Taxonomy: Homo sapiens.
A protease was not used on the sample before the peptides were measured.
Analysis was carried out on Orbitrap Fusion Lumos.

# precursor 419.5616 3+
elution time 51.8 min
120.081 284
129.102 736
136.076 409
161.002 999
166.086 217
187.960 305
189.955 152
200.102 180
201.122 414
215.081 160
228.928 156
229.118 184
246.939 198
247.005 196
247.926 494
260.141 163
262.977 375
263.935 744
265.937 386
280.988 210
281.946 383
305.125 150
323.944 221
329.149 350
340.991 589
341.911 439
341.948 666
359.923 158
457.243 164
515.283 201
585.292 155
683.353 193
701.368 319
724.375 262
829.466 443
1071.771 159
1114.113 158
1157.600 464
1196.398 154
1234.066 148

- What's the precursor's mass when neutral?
  Using (m/z − 1.00728) × 3, the mass is 1255.663 Da.

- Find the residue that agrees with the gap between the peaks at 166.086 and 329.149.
  Delta = 163.063; match: tyrosine (Y) (residue mass 163.063).

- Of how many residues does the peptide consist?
  The peptide is 10 residues long.

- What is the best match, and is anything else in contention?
  VEAQKLMKYF
ID confidence: confident, 99%

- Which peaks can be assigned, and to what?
  imm. F at 120.081, imm. Y at 136.076, y_1 at 166.086, a_2 at 201.122, b_2 at 229.118, y_2 at 329.149, y_3 at 457.243, y_5 at 701.368, y_6 at 829.466, y_9 at 1157.600

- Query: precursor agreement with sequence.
  The calculated m/z comes out at 419.5618, for an error of -0.4 ppm.

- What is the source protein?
  Exocyst complex component 5 (EXOC5, O00471), residues 128 to 137.

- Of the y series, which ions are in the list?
  y1, y2, y3, y5, y6 and y9.

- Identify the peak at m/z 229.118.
  Ion: b_2. m/z: 229.118. Corresponds to the first 2 residues (VE), charge 1+.